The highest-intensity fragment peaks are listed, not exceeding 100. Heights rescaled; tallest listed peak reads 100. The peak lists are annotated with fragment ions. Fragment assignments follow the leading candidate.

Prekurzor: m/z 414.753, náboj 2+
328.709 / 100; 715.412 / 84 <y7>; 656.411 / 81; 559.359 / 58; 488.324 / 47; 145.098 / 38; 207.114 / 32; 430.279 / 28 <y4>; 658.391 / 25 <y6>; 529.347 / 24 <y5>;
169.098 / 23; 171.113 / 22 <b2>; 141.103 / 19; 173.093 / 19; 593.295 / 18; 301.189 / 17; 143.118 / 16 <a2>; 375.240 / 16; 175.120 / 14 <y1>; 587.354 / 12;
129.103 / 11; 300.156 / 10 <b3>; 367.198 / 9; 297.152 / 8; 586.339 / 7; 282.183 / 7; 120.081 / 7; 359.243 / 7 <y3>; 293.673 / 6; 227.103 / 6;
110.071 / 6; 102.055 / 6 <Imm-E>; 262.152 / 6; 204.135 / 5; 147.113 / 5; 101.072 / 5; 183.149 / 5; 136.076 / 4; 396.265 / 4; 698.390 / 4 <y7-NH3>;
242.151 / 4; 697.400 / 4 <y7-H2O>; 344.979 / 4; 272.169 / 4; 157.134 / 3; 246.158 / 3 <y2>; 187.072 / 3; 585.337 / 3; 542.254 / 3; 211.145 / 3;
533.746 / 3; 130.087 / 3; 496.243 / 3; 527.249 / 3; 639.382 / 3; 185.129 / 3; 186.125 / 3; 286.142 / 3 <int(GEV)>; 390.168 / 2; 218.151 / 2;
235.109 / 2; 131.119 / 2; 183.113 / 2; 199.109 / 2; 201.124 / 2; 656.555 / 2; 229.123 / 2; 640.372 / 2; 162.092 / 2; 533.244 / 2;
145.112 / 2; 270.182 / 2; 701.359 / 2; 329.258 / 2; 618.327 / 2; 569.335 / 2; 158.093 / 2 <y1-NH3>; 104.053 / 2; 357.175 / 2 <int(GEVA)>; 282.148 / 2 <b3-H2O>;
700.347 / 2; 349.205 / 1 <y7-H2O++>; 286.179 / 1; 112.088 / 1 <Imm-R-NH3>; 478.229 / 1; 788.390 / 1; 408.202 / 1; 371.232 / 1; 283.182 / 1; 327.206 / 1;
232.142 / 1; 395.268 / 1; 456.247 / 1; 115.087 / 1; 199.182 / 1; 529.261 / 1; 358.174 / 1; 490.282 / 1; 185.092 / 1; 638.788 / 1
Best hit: IGEVALAR (99%)
Modified residues: none; Chemical formula: C36H65N11O11; Monoisotopic mass: 827.4865 Da; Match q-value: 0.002; From protein: CBS domain-containing protein (ehaS, Q6LX86); Taxon: Methanococcus maripaludis

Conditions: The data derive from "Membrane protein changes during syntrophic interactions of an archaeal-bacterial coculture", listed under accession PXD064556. Species listed for the study: Nitratidesulfovibrio vulgaris str. Hildenborough and Methanococcus maripaludis S2. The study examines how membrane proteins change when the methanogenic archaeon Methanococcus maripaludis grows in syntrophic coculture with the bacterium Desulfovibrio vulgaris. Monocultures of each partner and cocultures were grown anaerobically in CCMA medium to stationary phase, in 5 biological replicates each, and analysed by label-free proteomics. Recorded for this sample: material: whole cells; medium: CCMA medium, anaerobic, 37 °C; time: stationary phase. For digestion, trypsin was used. The peptide ions were fragmented by HCD; the mass spectrometer was Orbitrap Exploris 480.